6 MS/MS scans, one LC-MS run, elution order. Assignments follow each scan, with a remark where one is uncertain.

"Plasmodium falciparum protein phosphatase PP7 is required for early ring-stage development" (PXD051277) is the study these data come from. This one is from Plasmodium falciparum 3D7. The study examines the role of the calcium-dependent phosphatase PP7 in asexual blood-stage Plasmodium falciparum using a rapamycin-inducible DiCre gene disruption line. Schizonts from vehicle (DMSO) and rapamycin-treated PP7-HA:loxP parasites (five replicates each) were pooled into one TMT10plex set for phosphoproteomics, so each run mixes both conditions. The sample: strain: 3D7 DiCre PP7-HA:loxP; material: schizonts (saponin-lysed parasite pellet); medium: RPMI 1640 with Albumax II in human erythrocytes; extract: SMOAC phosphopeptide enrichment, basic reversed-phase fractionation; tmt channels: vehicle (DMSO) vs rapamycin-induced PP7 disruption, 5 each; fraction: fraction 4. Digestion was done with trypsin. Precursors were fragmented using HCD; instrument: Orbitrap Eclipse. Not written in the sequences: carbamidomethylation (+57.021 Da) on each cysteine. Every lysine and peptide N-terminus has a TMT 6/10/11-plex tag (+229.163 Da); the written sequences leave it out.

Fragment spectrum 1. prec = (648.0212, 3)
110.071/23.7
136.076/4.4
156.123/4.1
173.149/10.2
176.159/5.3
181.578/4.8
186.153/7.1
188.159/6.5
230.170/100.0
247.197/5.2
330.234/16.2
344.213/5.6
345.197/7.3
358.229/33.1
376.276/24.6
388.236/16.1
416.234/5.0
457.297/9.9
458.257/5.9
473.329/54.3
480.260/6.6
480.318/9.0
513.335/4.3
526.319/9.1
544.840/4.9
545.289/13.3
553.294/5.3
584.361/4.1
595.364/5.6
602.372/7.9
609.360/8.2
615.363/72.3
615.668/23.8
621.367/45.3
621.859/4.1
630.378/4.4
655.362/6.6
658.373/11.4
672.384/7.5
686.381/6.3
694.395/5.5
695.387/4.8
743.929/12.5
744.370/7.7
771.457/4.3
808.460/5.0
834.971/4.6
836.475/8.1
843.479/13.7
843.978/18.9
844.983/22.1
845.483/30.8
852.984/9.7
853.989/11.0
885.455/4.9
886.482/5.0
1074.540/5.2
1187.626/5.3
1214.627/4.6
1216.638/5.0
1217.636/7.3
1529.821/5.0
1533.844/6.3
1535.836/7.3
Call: QVS(+79.97)ETEKEPK
P(correct): 0.98
Chemical formula: C73[13C]12H144N16[15N]3O29P | Precursor error: -0.6 ppm | Explained intensity: 47% | Organism: Plasmodium falciparum | Neutral mass: 1941.042 Da
Peak identities: y1 at 376.276, y2 at 473.329, y3 at 602.372, y4++ at 480.318, y5++ at 544.840, y6++ at 595.364, b1 at 358.229, b2 at 457.297, y3-H2O at 584.361, y8-H3PO4++ at 694.395, y9-H3PO4++ at 743.929, b3-H3PO4 at 526.319, b4-H3PO4 at 655.362, b6-H3PO4 at 885.455, b7-H3PO4++ at 621.859, b8-H3PO4++ at 686.381, a1 at 330.234, prec-H3PO4+++ at 615.363, tag ion at 230.170

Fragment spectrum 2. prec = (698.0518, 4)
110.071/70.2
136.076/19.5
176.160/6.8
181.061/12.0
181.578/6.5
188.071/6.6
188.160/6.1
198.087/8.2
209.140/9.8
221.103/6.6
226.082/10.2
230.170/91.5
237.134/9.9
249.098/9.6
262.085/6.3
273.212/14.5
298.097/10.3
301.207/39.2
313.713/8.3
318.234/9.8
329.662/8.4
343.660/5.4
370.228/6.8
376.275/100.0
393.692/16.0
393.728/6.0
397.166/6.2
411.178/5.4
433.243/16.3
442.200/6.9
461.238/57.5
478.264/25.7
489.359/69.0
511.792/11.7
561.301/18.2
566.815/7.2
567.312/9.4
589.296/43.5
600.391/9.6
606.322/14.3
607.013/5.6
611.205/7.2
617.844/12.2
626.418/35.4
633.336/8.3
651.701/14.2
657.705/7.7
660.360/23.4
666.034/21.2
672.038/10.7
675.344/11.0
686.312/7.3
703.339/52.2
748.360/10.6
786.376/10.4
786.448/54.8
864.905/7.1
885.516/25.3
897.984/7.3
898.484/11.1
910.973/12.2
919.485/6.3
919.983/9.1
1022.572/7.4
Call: ACQNM(+15.99)NS(+79.97)YDDDQHVCHLK
P(correct): 0.70
Other candidates: ACQNM(+15.99)NSY(+79.97)DDDQHVCHLK (0.30)
Organism: Plasmodium falciparum | Neutral mass: 2788.178 Da
Peak identities (first sequence): y1 at 376.275, y2 at 489.359, y3 at 626.418, y3++ at 313.713, y4 at 786.448, y4++ at 393.728, y5 at 885.516, y6 at 1022.572, y6++ at 511.792, y8++ at 633.336, y10++ at 748.360, b1 at 301.207, b2 at 461.238, b3 at 589.296, b4 at 703.339, y7-NH3++ at 567.312, b4-NH3 at 686.312, b5-CH4SO at 786.376, a1 at 273.212, a2 at 433.243, a3 at 561.301, a4 at 675.344, internal HV-CO at 209.140, internal HV at 237.134, internal NM(+15.99) at 262.085, internal CH at 298.097, internal HVC at 397.166, internal CHL at 411.178, imm(H) at 110.071, imm(Y) at 136.076, tag ion at 230.170

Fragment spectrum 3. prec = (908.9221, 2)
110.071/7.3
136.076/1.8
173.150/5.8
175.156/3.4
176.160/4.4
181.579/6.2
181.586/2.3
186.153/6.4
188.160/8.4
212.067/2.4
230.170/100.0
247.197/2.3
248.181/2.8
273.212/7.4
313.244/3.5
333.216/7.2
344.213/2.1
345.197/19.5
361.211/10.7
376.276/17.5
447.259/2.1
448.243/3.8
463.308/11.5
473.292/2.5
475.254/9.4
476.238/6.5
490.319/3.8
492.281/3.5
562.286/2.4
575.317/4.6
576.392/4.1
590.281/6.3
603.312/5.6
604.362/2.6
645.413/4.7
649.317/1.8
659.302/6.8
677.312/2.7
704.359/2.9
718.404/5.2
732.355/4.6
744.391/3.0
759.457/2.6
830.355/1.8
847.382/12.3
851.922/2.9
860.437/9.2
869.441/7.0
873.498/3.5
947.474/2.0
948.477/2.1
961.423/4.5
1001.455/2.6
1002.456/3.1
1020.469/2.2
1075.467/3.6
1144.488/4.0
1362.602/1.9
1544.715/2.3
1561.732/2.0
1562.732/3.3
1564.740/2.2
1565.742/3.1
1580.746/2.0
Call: DMNS(+79.97)INDNNNK
P(correct): 0.99
Chemical formula: C64[13C]8H120N19[15N]2O29PS | Precursor error: +3.8 ppm | Explained intensity: 46% | Organism: Plasmodium falciparum | Neutral mass: 1815.830 Da
Peak identities: y1 at 376.276, y2 at 490.319, y3 at 604.362, y4 at 718.404, y6 at 947.474, b1 at 345.197, b2 at 476.238, b3 at 590.281, y2-NH3 at 473.292, b4-H3PO4 at 659.302, b7-H3PO4 at 1001.455, a2 at 448.243, a3 at 562.286, tag ion at 230.170, y6 isotope at 948.477, b7-H3PO4 isotope at 1002.456

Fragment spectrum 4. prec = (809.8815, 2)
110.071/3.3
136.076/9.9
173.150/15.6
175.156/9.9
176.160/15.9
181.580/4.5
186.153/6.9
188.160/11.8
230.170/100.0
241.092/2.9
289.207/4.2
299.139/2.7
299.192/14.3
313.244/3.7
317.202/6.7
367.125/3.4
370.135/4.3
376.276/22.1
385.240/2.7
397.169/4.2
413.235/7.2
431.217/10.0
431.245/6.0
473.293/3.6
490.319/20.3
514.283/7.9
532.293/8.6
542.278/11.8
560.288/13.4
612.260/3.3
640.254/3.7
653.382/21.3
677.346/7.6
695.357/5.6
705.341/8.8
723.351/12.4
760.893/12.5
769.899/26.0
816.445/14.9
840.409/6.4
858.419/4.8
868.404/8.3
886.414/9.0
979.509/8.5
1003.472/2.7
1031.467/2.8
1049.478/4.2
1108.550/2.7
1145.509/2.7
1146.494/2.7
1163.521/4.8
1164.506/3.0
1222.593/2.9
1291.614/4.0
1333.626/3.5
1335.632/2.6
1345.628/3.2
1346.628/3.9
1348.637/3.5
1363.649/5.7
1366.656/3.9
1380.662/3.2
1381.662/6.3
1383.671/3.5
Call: S(+79.97)NEYYYNK
P(correct): 0.99
Chemical formula: C65[13C]8H106N13[15N]2O24P | Precursor error: +0.2 ppm | Explained intensity: 48% | Organism: Plasmodium falciparum | Neutral mass: 1617.748 Da
Peak identities: y1 at 376.276, y2 at 490.319, y3 at 653.382, y4 at 816.445, y5 at 979.509, y6 at 1108.550, y7 at 1222.593, b1 at 397.169, b3 at 640.254, y2-NH3 at 473.293, b2-H3PO4 at 413.235, b3-H3PO4 at 542.278, b4-H3PO4 at 705.341, b5-H3PO4 at 868.404, b6-H3PO4 at 1031.467, b7-H3PO4 at 1145.509, a3 at 612.260, prec-H3PO4++ at 760.893, imm(Y) at 136.076, tag ion at 230.170

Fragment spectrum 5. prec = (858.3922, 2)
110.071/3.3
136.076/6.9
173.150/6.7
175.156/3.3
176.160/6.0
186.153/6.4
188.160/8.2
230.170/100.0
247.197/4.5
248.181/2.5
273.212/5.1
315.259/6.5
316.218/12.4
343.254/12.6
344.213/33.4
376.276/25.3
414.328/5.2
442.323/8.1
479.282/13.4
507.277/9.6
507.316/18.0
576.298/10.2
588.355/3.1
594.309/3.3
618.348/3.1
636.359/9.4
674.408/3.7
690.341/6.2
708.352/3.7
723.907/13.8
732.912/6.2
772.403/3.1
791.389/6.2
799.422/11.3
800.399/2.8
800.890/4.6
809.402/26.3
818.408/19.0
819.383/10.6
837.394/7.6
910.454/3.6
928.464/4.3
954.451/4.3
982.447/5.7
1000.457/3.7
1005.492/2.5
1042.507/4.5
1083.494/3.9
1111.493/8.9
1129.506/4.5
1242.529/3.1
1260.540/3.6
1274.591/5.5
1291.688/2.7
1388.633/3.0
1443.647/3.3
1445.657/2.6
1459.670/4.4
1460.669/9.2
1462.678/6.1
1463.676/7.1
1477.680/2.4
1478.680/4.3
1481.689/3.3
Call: NYS(+79.97)NEYEMK
P(correct): 0.99
Chemical formula: C66[13C]8H113N14[15N]2O26PS | Precursor error: +1.1 ppm | Explained intensity: 59% | Organism: Plasmodium falciparum | Neutral mass: 1714.770 Da
Peak identities: y1 at 376.276, y2 at 507.316, y3 at 636.359, y4 at 799.422, y5 at 928.464, y6 at 1042.507, b1 at 344.213, b2 at 507.277, y3-H2O at 618.348, y5-H2O at 910.454, y8-H3PO4 at 1274.591, b3-H3PO4 at 576.298, b4-H3PO4 at 690.341, b5-H3PO4 at 819.383, b6-H3PO4 at 982.447, b7-H3PO4 at 1111.493, b8-H3PO4 at 1242.529, a1 at 316.218, a2 at 479.282, prec-H3PO4++ at 809.402, imm(Y) at 136.076, tag ion at 230.170

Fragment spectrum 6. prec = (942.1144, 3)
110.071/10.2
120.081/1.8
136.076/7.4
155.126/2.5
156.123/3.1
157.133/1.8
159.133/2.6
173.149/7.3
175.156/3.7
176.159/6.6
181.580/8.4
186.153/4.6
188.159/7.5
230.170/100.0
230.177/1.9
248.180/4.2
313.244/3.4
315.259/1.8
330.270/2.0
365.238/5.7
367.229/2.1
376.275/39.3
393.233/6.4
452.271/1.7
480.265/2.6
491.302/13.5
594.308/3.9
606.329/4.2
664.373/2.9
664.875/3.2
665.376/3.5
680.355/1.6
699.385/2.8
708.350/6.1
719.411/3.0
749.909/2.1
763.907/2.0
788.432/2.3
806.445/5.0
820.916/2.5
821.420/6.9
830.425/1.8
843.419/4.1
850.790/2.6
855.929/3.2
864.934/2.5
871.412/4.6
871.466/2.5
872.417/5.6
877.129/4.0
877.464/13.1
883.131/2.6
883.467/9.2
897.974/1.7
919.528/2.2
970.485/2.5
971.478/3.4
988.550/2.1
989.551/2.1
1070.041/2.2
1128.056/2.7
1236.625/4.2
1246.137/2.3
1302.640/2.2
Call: YSNNYVKS(+79.97)EDS(+79.97)ISLDDK
P(correct): 0.98
Chemical formula: C108[13C]12H191N24[15N]3O46P2 | Precursor error: -0.4 ppm | Explained intensity: 60% | Organism: Plasmodium falciparum | Neutral mass: 2823.321 Da
Peak identities: y1 at 376.275, y2 at 491.302, y3 at 606.329, y4 at 719.411, y5 at 806.445, y6 at 919.528, b1 at 393.233, b2 at 480.265, b3 at 594.308, b4 at 708.350, b5 at 871.412, b6 at 970.485, b7++ at 664.373, y5-H2O at 788.432, y7-H3PO4 at 988.550, b10-H3PO4++ at 820.916, a1 at 365.238, a2 at 452.271, a4 at 680.355, a5 at 843.419, imm(Y) at 136.076, tag ion at 230.170, b7++ isotope at 664.875, b7++ 2nd isotope at 665.376, y7-H3PO4 isotope at 989.551